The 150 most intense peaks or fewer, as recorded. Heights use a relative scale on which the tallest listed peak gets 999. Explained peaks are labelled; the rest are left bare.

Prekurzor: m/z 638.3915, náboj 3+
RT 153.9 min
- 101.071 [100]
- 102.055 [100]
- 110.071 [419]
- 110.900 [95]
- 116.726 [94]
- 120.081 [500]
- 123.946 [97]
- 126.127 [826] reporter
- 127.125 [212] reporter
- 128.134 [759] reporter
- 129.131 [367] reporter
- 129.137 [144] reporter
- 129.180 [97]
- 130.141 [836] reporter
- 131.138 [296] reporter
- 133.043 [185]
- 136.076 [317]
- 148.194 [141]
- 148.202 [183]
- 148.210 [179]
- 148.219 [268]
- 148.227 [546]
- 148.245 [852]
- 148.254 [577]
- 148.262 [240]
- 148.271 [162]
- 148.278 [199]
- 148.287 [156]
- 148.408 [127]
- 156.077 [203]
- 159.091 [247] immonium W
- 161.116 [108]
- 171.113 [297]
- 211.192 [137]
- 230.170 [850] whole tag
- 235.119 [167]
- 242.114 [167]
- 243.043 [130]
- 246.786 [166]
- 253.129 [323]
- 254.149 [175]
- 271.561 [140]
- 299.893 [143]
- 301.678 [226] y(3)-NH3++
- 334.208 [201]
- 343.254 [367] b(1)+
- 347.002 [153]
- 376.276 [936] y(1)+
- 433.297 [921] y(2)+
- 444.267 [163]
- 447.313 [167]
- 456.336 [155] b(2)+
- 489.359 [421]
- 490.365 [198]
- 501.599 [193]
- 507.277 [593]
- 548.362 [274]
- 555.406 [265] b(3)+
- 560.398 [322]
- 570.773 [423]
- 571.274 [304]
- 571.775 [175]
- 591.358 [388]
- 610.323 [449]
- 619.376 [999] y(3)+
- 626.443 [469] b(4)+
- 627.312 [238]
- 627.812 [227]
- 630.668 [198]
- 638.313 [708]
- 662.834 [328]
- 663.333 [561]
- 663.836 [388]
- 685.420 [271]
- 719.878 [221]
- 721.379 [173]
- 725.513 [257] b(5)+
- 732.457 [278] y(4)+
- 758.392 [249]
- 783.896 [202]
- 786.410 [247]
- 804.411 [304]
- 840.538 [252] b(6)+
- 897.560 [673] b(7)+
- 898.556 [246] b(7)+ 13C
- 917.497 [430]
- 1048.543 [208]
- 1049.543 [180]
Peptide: (tmt)-LLVAVDGVNALWGK(tmt) (99%)
Elemental formula: C84[13C]8H151N19[15N]2O22 | Theoretical neutral mass: 1912.1552 Da | Error: -1.3 ppm | Matched intensity: 38% | Cleavages seen: 11 of 13 | Source protein: Small ribosomal subunit protein mS29 (DAP3, A0ABI7WXA9) | Residues: 302-315 | Organism: Felis catus | Measured neutral mass: 1912.153 Da | Stretches of unproven order: V8-A10

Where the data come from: The specimen is from Felis catus. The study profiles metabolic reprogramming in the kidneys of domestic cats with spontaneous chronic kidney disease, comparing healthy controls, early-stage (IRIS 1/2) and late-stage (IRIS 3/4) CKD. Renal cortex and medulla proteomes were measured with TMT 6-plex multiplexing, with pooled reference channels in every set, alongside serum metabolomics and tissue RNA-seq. Recorded for this sample: material: kidney medulla. Proteins were digested with trypsin. The experiment used Orbitrap Fusion Lumos as its mass spectrometer.